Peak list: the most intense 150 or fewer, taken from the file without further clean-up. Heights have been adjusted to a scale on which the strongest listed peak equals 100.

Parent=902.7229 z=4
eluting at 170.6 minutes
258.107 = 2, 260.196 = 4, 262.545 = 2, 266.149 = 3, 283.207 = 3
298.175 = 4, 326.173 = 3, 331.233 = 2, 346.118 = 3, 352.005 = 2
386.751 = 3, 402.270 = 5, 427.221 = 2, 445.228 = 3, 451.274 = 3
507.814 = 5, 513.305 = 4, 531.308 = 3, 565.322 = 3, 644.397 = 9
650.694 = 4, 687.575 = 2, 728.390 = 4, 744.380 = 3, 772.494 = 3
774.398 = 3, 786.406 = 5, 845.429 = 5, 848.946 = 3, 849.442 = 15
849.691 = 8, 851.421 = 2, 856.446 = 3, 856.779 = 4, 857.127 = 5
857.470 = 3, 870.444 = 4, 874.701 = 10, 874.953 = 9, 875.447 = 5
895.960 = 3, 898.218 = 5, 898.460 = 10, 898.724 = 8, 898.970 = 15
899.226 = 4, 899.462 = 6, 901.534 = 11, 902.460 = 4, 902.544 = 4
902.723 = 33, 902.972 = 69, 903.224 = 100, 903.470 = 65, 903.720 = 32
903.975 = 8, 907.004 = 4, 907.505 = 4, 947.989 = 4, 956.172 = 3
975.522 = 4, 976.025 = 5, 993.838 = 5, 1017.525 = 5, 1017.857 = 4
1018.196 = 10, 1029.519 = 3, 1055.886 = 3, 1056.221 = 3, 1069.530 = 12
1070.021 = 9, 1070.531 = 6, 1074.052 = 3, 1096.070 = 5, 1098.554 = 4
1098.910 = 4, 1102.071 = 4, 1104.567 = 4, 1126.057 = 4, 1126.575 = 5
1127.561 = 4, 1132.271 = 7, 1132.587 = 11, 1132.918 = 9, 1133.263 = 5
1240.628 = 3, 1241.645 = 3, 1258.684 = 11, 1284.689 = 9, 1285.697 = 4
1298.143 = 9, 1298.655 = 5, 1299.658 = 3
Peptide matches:
* ITTELADKLDGMIQEHVQDLVEDIEKLEAALK [0.99]
Modifications: none | Error: -2.1 ppm | Share of listed intensity explained: 56% | Bonds covered: 19 of 31 | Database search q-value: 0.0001 | Measured neutral mass: 3606.862 Da
Matched peaks:
903.224	parent(4+) 2nd isotope
902.972	parent(4+) isotope
903.470	parent(4+) 3rd isotope
902.723	parent(4+)
1069.530	b19(2+)
1258.684	y11
1018.196	y27(3+) 2nd isotope
898.460	b16(2+)
644.397	y6
898.218	parent-H2O(4+)
976.025	y17(2+) isotope
1017.525	y27(3+)
993.838	y26(3+)
507.814	y9(2+)
402.270	y4
1126.057	b20(2+)
975.522	y17(2+)
298.175	b3-H2O
513.305	y5-H2O
1017.857	y27(3+) isotope
260.196	y2
907.505	y16(2+) isotope
947.989	b17(2+)
650.694	y17(3+)
907.004	y16(2+)
565.322	y10(2+)
772.494	y7
531.308	y5
445.228	b4
386.751	y7(2+)
848.946	y15-NH3(2+)
451.274	y8(2+)
744.380	b7
427.221	b4-H2O
331.233	y3

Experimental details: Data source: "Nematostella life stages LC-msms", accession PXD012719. This one is from Nematostella vectensis. The protease here was trypsin. The measurements used Q Exactive as the mass spectrometer and HCD for fragmentation.